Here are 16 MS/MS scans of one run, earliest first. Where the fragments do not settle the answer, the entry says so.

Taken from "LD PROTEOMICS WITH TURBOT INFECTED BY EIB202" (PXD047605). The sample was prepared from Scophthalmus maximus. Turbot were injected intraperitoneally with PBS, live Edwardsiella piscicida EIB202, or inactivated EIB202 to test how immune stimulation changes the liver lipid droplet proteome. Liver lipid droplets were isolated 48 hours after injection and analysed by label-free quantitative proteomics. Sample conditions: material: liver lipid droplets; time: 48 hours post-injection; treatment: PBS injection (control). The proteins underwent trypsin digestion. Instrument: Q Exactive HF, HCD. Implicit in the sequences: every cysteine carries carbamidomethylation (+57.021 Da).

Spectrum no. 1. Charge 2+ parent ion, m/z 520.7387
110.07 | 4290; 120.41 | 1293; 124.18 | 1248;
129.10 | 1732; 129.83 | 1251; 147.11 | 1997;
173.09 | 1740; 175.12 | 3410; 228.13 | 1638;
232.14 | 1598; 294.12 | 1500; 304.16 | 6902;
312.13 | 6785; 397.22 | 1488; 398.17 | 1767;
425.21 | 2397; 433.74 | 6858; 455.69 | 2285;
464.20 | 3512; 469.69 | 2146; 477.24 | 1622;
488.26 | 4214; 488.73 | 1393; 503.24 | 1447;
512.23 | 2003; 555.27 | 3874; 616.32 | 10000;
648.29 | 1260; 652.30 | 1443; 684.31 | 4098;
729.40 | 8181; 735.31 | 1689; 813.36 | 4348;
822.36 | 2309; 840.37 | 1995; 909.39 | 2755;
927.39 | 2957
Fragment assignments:
- immonium H, 110.07
- y1, 175.12
- b2, 228.13
- y2, 232.14
- y7-18(2+), 398.17
- y8-17(2+), 455.69
- y8(2+), 464.20
- precursor-17(2+), 512.23
- y5, 555.27
- y6, 684.31
- y7, 813.36
- y8-18, 909.39
- y8, 927.39
Candidates, best first:
1. INEEGHEGR	strong
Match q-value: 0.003

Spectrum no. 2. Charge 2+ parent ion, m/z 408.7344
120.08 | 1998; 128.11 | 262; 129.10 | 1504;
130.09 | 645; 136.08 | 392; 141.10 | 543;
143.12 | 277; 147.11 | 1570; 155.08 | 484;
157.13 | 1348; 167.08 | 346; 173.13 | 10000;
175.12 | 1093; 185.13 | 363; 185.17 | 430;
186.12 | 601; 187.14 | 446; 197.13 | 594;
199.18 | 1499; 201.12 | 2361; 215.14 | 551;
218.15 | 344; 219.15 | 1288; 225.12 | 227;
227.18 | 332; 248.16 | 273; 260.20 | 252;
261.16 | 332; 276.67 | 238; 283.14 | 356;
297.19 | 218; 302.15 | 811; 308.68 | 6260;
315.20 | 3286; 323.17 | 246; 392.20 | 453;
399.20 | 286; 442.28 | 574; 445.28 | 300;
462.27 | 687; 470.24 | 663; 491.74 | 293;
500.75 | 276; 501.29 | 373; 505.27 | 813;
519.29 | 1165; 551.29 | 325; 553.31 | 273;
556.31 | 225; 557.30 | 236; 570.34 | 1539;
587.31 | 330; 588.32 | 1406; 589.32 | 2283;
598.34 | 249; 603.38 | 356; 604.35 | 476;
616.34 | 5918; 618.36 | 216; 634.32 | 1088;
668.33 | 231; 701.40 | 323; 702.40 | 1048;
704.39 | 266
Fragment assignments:
- immonium F, 120.08
- y1-18, 129.10
- y1-17, 130.09
- y1, 147.11
- internal PG, 155.08
- a2, 173.13
- internal VP, 197.13
- b2, 201.12
- y2, 218.15
- y3-18, 297.19
- internal PGF, 302.15
- y6(2+), 308.68
- y3, 315.20
- internal PGFP, 399.20
- y4, 462.27
- internal PGFPA, 470.24
- y5, 519.29
- y6, 616.34
Candidates, best first:
1. TVPGFPAK	strong
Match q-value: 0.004

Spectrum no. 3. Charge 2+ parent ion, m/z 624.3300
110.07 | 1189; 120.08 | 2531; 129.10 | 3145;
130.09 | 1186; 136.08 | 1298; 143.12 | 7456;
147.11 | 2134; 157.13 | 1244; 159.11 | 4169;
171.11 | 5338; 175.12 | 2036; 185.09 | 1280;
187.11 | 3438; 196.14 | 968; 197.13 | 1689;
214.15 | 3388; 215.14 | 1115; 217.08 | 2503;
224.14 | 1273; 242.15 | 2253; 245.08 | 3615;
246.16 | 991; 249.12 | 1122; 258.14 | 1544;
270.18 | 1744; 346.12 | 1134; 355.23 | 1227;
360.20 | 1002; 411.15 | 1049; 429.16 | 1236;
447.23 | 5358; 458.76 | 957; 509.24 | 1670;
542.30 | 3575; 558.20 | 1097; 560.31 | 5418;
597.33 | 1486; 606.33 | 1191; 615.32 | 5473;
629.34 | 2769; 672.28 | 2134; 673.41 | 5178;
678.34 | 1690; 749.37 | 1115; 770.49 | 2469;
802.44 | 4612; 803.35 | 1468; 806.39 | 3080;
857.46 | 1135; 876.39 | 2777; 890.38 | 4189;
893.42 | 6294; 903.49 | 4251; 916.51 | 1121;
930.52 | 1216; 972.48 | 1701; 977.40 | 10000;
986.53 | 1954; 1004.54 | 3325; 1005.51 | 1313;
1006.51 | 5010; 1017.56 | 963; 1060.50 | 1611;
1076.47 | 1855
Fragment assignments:
- immonium H, 110.07
- y1-18, 129.10
- y1-17, 130.09
- y1, 147.11
- a2, 214.15
- b2-18, 224.14
- b2, 242.15
- b3, 355.23
- precursor-18(2+), 615.32
- y7-17, 876.39
- y7, 893.42
- y8, 1006.51
Candidates, best first:
1. QLLM(+15.99)IM(+15.99)HTTK	very weak

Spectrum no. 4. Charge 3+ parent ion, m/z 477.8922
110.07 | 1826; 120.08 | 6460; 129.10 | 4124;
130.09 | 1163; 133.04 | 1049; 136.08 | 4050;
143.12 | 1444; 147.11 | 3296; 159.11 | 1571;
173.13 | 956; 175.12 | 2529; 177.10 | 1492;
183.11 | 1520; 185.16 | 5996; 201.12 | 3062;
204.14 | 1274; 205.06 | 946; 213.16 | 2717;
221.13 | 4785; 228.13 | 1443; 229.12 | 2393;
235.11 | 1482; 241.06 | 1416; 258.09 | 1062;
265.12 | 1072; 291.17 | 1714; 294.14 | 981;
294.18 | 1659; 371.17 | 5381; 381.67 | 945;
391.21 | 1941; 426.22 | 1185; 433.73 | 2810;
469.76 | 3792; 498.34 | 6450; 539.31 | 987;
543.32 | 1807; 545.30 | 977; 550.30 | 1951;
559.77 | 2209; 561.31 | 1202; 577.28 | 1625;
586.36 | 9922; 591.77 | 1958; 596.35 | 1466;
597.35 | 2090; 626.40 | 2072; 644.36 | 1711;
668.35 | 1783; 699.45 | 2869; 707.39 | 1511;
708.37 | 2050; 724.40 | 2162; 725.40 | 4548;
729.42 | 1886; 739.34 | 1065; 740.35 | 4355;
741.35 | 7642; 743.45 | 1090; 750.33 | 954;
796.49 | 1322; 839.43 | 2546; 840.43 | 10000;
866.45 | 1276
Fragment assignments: none
Candidates, best first: no reliable match

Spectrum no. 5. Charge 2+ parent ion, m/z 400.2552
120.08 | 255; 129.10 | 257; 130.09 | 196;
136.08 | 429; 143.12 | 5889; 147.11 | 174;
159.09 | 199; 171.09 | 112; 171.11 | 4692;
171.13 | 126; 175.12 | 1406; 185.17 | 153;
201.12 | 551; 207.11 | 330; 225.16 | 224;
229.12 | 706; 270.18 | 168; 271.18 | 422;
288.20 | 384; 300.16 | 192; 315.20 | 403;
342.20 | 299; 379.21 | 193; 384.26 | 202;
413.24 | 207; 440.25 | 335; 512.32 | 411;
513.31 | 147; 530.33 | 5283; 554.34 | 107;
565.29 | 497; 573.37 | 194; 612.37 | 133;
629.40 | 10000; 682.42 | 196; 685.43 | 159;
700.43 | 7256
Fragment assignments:
- a2, 143.12
- b2, 171.11
- y1, 175.12
- internal VE-28, 201.12
- internal VE, 229.12
- b3, 270.18
- y2-17, 271.18
- y2, 288.20
- internal AVE, 300.16
- y5(2+), 315.20
- internal VEL, 342.20
- y3-17, 384.26
- internal AVEL, 413.24
- y4-18, 512.32
- y4, 530.33
- y5-17, 612.37
- y5, 629.40
- y6-18, 682.42
- y6, 700.43
Candidates, best first:
1. VAVELLR	moderate

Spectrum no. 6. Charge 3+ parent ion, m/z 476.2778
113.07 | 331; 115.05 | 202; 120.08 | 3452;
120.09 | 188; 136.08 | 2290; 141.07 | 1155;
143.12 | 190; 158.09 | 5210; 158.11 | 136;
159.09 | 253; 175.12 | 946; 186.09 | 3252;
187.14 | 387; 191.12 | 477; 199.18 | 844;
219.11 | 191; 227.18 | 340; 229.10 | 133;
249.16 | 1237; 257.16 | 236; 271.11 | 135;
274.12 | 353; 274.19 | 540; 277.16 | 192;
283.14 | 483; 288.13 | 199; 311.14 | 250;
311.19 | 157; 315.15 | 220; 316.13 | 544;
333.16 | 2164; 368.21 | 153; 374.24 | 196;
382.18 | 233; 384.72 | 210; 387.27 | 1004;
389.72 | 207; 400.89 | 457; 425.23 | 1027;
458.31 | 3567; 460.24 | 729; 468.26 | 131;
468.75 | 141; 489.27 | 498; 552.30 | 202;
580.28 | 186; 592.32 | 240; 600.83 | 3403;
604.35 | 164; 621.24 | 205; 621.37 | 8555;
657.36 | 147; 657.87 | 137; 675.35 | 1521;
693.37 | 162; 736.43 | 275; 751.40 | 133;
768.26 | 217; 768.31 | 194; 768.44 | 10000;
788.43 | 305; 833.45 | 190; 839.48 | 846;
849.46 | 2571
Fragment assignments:
- immonium F, 120.08
- y1-17, 158.09
- y1, 175.12
- a2, 199.18
- b2, 227.18
- y5(2+), 311.19
- internal PNR, 368.21
- y10(3+), 400.89
- y9(2+), 552.30
- internal PNRPD, 580.28
- y10-17(2+), 592.32
- y10(2+), 600.83
- y5-17, 604.35
- y5, 621.37
- internal PNRPDI, 693.37
- b7-18, 788.43
- y7, 833.45
Candidates, best first:
1. ILPNRPDIFVSR	weak
Looks chimeric with: NAFYAIVR [z=2] - b2 186.09, y2 274.19, b3 333.16, y3 387.27, y4 458.31, y6 768.44, y7 839.48

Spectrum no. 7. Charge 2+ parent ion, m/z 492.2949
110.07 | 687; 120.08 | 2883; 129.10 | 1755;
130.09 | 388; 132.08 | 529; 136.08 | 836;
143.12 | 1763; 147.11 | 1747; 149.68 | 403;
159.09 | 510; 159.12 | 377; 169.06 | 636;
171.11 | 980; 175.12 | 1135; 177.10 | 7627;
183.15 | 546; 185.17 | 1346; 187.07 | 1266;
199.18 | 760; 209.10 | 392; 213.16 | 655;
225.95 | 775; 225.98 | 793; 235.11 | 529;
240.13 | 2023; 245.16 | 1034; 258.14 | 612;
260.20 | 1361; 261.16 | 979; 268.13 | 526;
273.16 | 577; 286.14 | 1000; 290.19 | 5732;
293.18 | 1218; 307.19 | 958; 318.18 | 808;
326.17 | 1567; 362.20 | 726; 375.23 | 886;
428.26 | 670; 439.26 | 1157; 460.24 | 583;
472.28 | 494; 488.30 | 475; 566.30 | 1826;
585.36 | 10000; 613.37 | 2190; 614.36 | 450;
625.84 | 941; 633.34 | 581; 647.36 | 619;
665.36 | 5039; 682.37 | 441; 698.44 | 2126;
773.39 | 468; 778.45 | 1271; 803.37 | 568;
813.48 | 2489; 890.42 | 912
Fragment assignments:
- y1-18, 129.10
- y1-17, 130.09
- y1, 147.11
- b2-18, 169.06
- b2, 187.07
- a3, 258.14
- y2, 260.20
- b3-18, 268.13
- b3, 286.14
- y5(2+), 293.18
- internal PLD, 326.17
- y3, 375.23
- internal LPLD, 439.26
- y4, 488.30
- y5, 585.36
- y6, 698.44
Candidates, best first:
1. EGVLPLDLK	very strong
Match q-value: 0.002

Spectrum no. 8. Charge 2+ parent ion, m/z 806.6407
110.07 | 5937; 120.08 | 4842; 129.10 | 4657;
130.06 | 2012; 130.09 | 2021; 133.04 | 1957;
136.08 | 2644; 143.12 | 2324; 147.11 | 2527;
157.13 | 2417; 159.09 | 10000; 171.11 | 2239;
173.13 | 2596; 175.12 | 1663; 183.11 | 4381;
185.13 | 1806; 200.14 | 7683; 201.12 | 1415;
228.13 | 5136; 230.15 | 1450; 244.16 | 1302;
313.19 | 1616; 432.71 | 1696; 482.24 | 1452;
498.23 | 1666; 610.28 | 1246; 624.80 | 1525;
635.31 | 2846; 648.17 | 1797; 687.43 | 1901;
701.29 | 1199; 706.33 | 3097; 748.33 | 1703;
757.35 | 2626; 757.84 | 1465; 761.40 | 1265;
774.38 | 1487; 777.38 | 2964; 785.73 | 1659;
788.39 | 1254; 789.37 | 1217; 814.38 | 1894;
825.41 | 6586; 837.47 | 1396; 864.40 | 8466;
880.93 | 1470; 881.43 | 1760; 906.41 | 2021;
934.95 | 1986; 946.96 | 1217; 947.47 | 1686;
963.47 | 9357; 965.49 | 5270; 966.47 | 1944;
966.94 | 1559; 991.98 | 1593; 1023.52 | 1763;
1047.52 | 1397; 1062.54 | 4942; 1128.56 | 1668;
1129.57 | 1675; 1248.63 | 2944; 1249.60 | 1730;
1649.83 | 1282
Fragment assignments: none
Candidates, best first: not identified

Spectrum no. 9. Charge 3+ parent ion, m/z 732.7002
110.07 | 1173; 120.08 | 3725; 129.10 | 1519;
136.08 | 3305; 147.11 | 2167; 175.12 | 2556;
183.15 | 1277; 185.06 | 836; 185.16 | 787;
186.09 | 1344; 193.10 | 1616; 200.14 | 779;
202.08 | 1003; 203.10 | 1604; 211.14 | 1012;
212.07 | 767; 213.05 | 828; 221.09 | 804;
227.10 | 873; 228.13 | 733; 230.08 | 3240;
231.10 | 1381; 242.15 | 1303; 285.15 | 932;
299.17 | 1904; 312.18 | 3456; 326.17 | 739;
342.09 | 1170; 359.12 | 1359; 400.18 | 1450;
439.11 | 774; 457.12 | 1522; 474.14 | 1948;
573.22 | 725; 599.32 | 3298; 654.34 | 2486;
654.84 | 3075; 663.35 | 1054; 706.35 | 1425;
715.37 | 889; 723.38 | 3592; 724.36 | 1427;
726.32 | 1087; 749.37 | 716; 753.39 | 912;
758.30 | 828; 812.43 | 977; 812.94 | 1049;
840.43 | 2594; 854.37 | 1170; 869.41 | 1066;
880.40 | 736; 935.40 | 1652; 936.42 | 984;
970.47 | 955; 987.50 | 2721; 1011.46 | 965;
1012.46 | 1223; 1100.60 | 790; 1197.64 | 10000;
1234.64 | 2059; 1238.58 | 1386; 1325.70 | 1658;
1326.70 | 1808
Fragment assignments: none
Candidates, best first: unassigned

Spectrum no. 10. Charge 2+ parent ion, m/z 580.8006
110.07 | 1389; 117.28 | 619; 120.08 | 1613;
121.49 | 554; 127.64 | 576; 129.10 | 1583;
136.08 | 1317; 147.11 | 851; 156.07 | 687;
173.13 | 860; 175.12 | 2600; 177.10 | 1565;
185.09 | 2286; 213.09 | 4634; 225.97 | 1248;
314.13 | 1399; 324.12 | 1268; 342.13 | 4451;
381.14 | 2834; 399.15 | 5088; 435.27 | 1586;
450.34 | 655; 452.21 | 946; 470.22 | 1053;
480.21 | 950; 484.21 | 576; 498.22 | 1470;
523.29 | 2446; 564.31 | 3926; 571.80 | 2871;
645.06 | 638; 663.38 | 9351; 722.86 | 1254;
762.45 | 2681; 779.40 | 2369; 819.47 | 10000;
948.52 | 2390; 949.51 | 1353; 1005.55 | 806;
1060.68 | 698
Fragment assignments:
- y1-18, 129.10
- y1, 147.11
- a2, 185.09
- b2, 213.09
- a3, 314.13
- b3-18, 324.12
- b3, 342.13
- b4-18, 452.21
- b4, 470.22
- y9(2+), 523.29
- precursor-18(2+), 571.80
- y7, 819.47
- y8, 948.52
Candidates, best first:
1. DPEKSLTWGK	moderate

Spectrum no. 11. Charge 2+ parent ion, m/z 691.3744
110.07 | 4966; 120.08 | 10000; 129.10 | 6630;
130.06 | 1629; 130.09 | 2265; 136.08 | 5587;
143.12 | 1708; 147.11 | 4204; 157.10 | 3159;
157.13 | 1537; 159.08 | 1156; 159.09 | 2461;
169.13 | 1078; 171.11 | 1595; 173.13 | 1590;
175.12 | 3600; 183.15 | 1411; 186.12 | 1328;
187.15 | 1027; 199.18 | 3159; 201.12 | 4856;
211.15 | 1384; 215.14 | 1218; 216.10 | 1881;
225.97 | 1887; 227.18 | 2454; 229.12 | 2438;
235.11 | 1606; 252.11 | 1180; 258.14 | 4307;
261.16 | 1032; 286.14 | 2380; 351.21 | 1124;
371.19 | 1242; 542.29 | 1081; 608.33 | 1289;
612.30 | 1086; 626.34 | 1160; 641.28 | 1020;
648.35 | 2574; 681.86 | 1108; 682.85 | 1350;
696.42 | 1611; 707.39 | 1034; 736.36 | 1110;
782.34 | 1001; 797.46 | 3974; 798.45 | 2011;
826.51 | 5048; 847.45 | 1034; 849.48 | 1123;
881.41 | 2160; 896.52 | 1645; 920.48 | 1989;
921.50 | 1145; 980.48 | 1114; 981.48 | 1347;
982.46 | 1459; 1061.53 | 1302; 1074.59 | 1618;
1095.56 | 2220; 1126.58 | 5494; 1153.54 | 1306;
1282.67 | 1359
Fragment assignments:
- immonium F, 120.08
- a2, 129.10
- y1-17, 130.09
- y1, 147.11
- b2, 157.10
- internal VTG, 258.14
- b4, 371.19
- precursor-17(2+), 682.85
- y6, 696.42
- y7, 797.46
- y8, 896.52
- y10, 1126.58
- y12, 1282.67
Candidates, best first:
1. VGVDDVTGVFFVK	strong
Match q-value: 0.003

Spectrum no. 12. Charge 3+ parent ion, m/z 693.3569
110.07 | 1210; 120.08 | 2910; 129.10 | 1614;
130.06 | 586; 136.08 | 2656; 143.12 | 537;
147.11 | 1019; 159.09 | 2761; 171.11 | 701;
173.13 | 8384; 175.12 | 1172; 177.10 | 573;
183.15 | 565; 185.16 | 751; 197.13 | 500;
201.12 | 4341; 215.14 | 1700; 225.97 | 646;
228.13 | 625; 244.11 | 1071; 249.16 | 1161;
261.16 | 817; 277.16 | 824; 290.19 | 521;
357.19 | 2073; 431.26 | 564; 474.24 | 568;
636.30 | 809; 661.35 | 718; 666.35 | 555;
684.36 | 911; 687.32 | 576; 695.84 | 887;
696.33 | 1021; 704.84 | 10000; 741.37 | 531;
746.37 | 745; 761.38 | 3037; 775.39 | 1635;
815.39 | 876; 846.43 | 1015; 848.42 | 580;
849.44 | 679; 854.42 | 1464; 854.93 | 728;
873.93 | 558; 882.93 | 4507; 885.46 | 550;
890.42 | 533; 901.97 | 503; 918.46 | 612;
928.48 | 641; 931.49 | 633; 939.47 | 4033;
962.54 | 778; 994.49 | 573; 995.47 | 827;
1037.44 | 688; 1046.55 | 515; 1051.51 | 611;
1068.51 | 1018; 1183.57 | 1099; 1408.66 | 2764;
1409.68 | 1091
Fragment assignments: none
Candidates, best first: unassigned

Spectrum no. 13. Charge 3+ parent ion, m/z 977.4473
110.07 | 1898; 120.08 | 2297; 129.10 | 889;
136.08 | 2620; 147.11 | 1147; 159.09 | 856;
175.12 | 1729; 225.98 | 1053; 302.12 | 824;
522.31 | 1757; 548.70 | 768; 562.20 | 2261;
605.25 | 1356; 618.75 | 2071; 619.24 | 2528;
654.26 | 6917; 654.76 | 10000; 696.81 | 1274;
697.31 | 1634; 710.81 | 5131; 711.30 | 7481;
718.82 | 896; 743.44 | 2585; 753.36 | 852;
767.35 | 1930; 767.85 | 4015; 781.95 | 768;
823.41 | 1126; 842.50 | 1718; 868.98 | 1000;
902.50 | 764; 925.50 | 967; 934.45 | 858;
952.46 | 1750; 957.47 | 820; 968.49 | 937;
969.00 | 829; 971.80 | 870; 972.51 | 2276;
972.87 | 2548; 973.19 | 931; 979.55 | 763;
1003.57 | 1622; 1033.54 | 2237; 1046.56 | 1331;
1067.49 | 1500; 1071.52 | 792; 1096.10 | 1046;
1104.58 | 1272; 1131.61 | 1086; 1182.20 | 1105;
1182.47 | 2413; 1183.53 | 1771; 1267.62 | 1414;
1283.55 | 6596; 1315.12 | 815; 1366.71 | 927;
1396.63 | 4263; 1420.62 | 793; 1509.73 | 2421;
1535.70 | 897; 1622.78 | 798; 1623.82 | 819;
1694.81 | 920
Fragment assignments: none
Candidates, best first: no confident match

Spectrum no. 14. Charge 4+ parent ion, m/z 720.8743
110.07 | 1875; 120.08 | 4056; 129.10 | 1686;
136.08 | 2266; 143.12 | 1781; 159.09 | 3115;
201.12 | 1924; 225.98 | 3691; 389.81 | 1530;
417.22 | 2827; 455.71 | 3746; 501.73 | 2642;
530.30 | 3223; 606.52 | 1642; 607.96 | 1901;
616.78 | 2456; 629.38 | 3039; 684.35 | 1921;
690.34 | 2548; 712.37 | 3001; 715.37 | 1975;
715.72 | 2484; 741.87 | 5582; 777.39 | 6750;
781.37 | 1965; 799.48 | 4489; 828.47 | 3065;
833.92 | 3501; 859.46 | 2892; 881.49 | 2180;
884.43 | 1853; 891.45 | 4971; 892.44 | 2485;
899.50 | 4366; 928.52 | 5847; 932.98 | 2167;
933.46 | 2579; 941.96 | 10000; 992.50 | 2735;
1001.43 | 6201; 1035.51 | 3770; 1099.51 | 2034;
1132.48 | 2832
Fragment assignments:
- immonium F, 120.08
- y1-18, 129.10
- immonium Y, 136.08
- y12(2+), 684.35
- y13(2+), 741.87
- y14(2+), 777.39
- b9, 828.47
- y15(2+), 833.92
- b10-18, 881.49
- y16(2+), 891.45
- b10, 899.50
- y17-17(2+), 933.46
- y17(2+), 941.96
- b20-17(2+), 992.50
Candidates, best first:
1. LPFGGVGTVAVTDLADAYRPTPLDGYSK	strong
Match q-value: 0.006

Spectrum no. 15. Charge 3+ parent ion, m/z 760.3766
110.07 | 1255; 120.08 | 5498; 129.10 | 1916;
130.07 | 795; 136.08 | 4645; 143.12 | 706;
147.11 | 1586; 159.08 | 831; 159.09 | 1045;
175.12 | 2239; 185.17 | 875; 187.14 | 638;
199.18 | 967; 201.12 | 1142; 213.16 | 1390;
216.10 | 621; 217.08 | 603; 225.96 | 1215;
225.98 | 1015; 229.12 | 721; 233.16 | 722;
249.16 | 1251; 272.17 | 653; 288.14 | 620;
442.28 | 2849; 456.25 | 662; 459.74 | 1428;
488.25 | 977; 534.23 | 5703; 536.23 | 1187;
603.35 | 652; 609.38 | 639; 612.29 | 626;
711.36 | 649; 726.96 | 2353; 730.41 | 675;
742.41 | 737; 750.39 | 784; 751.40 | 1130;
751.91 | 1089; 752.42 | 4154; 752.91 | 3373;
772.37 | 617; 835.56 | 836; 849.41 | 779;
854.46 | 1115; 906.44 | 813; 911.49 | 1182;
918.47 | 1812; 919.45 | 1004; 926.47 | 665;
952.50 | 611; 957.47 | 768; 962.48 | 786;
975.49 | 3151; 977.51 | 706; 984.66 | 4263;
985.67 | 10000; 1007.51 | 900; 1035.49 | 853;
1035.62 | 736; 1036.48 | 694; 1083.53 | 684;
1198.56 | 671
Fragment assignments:
- immonium F, 120.08
- b2, 159.08
- y1, 175.12
- b3-18, 288.14
- internal LIDN, 456.25
- y8(2+), 459.74
- y9(2+), 488.25
- y5, 603.35
- y6, 750.39
- b8, 849.41
- y8, 918.47
- b9, 962.48
- y9, 975.49
Candidates, best first:
1. GTFSDLDLIDNLGPAM(+15.99)LLSDR	strong
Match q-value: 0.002

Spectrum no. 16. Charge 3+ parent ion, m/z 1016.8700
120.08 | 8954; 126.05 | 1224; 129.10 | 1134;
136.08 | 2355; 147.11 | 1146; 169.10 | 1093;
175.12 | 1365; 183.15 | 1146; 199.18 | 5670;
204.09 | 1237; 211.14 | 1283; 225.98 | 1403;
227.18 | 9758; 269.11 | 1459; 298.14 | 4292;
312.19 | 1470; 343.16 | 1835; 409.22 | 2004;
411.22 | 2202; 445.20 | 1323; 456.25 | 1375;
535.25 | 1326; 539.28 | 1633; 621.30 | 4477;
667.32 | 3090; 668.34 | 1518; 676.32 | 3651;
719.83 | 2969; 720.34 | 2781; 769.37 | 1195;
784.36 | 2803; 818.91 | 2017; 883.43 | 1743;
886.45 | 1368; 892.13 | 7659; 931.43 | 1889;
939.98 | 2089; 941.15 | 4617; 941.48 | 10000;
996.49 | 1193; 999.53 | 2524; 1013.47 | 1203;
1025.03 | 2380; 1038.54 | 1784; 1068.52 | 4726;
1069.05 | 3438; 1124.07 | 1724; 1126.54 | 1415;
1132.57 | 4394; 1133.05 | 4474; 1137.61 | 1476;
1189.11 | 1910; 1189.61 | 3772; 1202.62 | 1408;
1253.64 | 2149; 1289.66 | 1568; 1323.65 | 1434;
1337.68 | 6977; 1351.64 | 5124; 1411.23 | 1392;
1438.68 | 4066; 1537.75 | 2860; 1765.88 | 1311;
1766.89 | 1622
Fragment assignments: none
Candidates, best first: no reliable match